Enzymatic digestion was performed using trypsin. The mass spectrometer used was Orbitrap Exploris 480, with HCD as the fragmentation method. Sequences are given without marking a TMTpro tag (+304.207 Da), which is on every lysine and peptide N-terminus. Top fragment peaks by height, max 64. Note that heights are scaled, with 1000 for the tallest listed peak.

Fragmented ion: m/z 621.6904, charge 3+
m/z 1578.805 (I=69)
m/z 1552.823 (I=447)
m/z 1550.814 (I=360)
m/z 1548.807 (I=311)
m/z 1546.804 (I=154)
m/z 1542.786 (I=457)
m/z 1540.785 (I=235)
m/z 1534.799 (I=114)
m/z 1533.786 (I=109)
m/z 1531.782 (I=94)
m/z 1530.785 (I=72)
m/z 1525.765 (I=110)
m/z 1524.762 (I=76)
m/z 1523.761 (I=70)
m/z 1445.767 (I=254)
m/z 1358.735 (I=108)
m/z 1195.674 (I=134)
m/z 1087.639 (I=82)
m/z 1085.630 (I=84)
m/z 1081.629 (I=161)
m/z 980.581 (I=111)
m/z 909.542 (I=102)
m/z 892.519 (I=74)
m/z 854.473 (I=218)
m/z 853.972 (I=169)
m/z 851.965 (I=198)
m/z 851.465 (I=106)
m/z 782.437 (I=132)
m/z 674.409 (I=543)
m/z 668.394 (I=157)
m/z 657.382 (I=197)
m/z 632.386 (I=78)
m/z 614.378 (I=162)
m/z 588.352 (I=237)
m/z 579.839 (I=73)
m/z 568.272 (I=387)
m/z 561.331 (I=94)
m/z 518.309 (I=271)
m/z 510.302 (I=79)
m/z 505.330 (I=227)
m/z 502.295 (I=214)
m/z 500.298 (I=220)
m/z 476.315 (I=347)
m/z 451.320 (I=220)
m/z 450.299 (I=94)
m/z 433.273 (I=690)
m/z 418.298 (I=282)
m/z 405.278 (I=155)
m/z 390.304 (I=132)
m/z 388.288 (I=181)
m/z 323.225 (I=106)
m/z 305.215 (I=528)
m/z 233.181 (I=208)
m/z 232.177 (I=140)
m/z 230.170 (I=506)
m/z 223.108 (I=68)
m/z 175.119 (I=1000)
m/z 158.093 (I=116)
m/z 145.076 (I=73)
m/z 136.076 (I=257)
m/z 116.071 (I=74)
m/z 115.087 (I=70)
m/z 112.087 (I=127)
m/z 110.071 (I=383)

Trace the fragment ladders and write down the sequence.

With a charge of 3+, the precursor at m/z 621.6904 amounts to 1862.049 Da as a neutral molecule.

Take water plus a proton (19.018) as the start and read the y series from the C-terminus:
y1 175.119: +156.101 = R
y? 909.542: +734.423 = a gap (residues unknown)
y? 980.581: +71.039 = A
y? 1081.629: +101.048 = T
y? 1195.674: +114.045 = N
y? 1358.735: +163.061 = Y
y? 1445.767: +87.032 = S
Difference between MH+ and the last y ion: 417.29 = L/I with the terminal +304.21

b series from the N-terminal end, starting value H+ (1.007):
b1 418.298: +417.291 = L/I with the terminal +304.21
b2 505.330: +87.032 = S
b3 668.394: +163.064 = Y
b4 782.437: +114.043 = N

Sequence with mass gaps: LSYNTA<734.423>R. L = Leu or Ile.

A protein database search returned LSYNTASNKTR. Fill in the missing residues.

734.423 Da is SNK[TMTpro]T, whose residues add up to 734.425.
Peptide mass: 1862.051 Da (calculated).

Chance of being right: 0.99
Labelled peaks:
112.087,immonium R-NH3
136.076,immonium Y
158.093,y1-NH3
175.119,y1
305.215,intact tag
390.304,a1
418.298,b1
505.330,b2
668.394,b3
782.437,b4
892.519,y5-NH3
909.542,y5
980.581,y6
1081.629,y7
1195.674,y8
1358.735,y9
1445.767,y10